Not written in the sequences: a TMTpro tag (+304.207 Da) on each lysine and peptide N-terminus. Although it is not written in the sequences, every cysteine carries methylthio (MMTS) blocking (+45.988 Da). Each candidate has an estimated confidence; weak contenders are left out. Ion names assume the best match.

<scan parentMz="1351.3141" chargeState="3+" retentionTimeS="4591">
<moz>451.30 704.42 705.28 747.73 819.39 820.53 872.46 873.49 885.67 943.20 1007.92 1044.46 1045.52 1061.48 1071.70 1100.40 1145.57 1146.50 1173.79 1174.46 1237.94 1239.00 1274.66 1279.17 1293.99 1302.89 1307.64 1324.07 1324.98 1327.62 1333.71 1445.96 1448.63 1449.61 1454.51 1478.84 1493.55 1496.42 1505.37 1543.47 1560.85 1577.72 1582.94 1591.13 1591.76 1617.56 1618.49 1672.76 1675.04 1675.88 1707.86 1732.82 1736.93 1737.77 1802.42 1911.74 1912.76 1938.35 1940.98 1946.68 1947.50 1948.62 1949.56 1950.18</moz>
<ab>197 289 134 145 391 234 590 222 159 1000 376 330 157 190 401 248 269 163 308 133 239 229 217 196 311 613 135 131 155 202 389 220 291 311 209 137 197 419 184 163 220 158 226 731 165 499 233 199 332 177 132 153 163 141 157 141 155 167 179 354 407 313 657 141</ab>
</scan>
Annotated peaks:
ion	m/z
y1	451.30
y4	872.46
y6	1044.46
y7	1145.57
y8	1274.66
y10	1448.63
y11	1577.72
y21++	1496.42
y22++	1560.85
y23++	1617.56
y24++	1675.04
b4	704.42
b5	819.39
b7	1061.48
b8++	747.73
b10++	885.67
b11++	943.20
b12++	1007.92
b14++	1071.70
b15++	1100.40
b16++	1173.79
b17++	1237.94
b18++	1302.89
b21++	1454.51
b24++	1591.13
b25++	1672.76
b26++	1736.93
b4 isotope	705.28
b5 isotope	820.53
y4 isotope	873.49
y6 isotope	1045.52
y7 isotope	1146.50
y10 isotope	1449.61
Possible peptides:
* QGVDDIEKFEDEGAGFEESSETGDYEEK | firm
Modified residues: only the fixed ones
Precursor error: +1.0 ppm
Bonds covered: 20 of 27
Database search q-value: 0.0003
Protein match: Microtubule-associated protein 1B (MAP1B, P46821)
Protein positions: 918-945
Neutral mass: 4050.920 Da
Order not fixed by the main ion series: Q1-D4, F9-E10, G13-A14, G23-D24

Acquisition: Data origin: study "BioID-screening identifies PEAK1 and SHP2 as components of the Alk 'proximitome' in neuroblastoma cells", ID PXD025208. Biological source: Homo sapiens. Recorded for this sample: strain: neuroblastoma cell line expressing inducible ALK-BirA*; material: cells; extract: streptavidin pull-down of biotinylated proteins. Cleavage enzyme: trypsin. Fragmentation was carried out by CID, with Orbitrap Fusion Lumos as the instrument. Fragment m/z values are accurate only to about 0.5.